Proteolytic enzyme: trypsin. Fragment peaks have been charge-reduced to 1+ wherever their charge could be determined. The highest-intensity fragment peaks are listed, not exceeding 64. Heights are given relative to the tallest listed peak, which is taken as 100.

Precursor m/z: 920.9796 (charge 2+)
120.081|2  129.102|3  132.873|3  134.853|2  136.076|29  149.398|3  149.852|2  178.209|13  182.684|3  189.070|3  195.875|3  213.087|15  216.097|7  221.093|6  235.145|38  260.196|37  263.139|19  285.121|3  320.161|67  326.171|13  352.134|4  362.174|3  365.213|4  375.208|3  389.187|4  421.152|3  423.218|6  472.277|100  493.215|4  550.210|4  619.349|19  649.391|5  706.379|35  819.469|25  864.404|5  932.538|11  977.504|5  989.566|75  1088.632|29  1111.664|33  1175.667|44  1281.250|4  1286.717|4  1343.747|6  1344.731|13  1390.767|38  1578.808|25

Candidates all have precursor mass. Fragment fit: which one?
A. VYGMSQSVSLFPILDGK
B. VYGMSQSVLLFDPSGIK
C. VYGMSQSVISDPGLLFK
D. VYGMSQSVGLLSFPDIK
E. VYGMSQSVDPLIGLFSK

D, namely VYGMSQSVGLLSFPDIK. The counts of b and y ions that match are 7 for A, 8 for B, 7 for C, 13 for D and 7 for E.

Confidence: 99%
Fragment matches: 120.081 imm. F, 129.102 y1-H2O, 136.076 imm. Y, 189.070 internal GM, 213.087 internal PD, 216.097 internal SQ, 221.093 internal YG, 235.145 a2, 260.196 y2, 263.139 b2, 320.161 b3, 326.171 internal PDI, 352.134 internal YGM, 472.277 y4, 619.349 y5, 706.379 y6, 819.469 y7, 932.538 y8, 989.566 y9, 1088.632 y10, 1175.667 y11, 1286.717 y12-NH3, 1390.767 y13, 1578.808 y15